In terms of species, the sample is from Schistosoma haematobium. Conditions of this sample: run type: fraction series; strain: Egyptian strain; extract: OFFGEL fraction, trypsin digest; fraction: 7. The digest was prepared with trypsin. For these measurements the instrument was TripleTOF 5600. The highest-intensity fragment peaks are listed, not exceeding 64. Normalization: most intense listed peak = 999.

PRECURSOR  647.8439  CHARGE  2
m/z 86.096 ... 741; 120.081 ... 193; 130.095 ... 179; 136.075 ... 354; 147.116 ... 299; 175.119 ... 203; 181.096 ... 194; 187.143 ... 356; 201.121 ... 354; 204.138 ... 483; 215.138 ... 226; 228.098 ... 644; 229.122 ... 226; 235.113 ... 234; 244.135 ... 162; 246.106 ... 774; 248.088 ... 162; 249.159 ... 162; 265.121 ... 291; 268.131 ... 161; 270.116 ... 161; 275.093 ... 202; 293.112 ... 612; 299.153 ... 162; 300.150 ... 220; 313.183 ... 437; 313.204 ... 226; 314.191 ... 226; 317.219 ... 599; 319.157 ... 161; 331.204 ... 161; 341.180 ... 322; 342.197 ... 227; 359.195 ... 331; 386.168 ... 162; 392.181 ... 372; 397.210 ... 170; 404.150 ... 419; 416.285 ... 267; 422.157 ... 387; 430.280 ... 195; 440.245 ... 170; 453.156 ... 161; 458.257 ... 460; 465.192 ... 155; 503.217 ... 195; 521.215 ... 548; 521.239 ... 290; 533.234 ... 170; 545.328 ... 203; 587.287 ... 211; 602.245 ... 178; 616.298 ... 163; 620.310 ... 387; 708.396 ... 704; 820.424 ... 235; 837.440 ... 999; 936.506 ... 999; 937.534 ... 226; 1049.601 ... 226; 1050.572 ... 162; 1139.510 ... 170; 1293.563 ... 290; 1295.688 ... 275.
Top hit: SGTLVEYEVIGK
Conf.: 99%
Modifications: none; Molecular formula: C58H95N13O20; Intensity explained: 54%
Fragment matches:
m/z 86.096 ... 741 <imm L/I>; 120.081 ... 193 <?>; 130.095 ... 179 <?>; 136.075 ... 354 <imm Y>; 147.116 ... 299 <?>; 175.119 ... 203 <?>; 181.096 ... 194 <?>; 187.143 ... 356 <int TL-CO>; 201.121 ... 354 <?>; 204.138 ... 483 <y2>; 215.138 ... 226 <int TL>; 228.098 ... 644 <b3-H2O>; 229.122 ... 226 <?>; 235.113 ... 234 <?>; 244.135 ... 162 <?>; 246.106 ... 774 <b3>; 248.088 ... 162 <?>; 249.159 ... 162 <?>; 265.121 ... 291 <int EY-CO>; 268.131 ... 161 <?>; 270.116 ... 161 <?>; 275.093 ... 202 <?>; 293.112 ... 612 <int EY>; 299.153 ... 162 <?>; 300.150 ... 220 <?>; 313.183 ... 437 <?>; 313.204 ... 226 <?>; 314.191 ... 226 <?>; 317.219 ... 599 <y3>; 319.157 ... 161 <?>; 331.204 ... 161 <?>; 341.180 ... 322 <b4-H2O>; 342.197 ... 227 <?>; 359.195 ... 331 <b4>; 386.168 ... 162 <?>; 392.181 ... 372 <int VEY>; 397.210 ... 170 <?>; 404.150 ... 419 <?>; 416.285 ... 267 <y4>; 422.157 ... 387 <int EYE>; 430.280 ... 195 <?>; 440.245 ... 170 <b5-H2O>; 453.156 ... 161 <?>; 458.257 ... 460 <b5>; 465.192 ... 155 <?>; 503.217 ... 195 <?>; 521.215 ... 548 <?>; 521.239 ... 290 <?>; 533.234 ... 170 <?>; 545.328 ... 203 <y5>; 587.287 ... 211 <?>; 602.245 ... 178 <?>; 616.298 ... 163 <?>; 620.310 ... 387 <?>; 708.396 ... 704 <y6>; 820.424 ... 235 <y7-NH3>; 837.440 ... 999 <y7>; 936.506 ... 999 <y8>; 937.534 ... 226 <?>; 1049.601 ... 226 <y9>; 1050.572 ... 162 <?>; 1139.510 ... 170 <?>; 1293.563 ... 290 <?>; 1295.688 ... 275 <?>.